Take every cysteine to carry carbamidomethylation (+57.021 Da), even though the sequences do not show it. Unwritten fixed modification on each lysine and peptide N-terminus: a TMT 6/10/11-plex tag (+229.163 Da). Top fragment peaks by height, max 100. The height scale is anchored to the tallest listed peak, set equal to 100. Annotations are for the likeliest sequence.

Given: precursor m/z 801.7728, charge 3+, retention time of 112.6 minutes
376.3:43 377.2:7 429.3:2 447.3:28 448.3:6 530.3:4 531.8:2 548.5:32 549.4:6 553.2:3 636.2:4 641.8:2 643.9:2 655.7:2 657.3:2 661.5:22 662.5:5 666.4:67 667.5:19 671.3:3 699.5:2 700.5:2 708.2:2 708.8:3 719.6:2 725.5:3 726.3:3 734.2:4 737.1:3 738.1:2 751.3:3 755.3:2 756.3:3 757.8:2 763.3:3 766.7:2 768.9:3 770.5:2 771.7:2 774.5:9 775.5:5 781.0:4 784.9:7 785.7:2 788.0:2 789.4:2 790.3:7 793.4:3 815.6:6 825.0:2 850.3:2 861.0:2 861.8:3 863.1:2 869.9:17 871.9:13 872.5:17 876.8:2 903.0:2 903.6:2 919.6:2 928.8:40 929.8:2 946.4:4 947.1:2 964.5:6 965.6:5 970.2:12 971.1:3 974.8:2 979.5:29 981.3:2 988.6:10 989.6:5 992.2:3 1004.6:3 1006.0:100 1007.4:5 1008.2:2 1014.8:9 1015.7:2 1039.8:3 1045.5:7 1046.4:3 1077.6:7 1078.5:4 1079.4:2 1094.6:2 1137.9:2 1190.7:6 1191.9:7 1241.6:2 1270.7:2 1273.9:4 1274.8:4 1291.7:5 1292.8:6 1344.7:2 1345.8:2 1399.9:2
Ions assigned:
- 376.3: y1
- 377.2: y1 isotope
- 429.3: y2-H2O
- 447.3: y2
- 448.3: y2 isotope
- 530.3: y3-H2O
- 548.5: y3
- 549.4: y3 isotope
- 553.2: b2
- 661.5: y4
- 662.5: y4 isotope
- 666.4: b3
- 667.5: b3 isotope
- 774.5: y5
- 775.5: y5 isotope
- 869.9: y15 2+
- 871.9: b14 2+
- 903.6: y6
- 928.8: b15 2+
- 970.2: b16-H2O 2+
- 979.5: b16 2+
- 988.6: b6
- 989.6: b6 isotope
- 1004.6: y7
- 1014.8: b17 2+
- 1045.5: b7
- 1046.4: b7 isotope
- 1270.7: b10
Interpretation: CYLPPQGPGAETEIITAK, firm
Modifications: only the fixed ones | Chemical formula: C102[13C]8H177N23[15N]2O32S | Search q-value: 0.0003 | Precursor neutral mass: 2402.297 Da

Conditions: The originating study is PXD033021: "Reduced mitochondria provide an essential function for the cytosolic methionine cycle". The sample is from Paratrimastix pyriformis. Sample details: material: cells; tmt channels: differential centrifugation subcellular fractions (LOPIT). Cleavage enzyme: trypsin. Tandem mass spectra were obtained on Orbitrap Fusion by means of CID fragmentation. Low-resolution MS/MS; allow 0.5 m/z on fragment masses.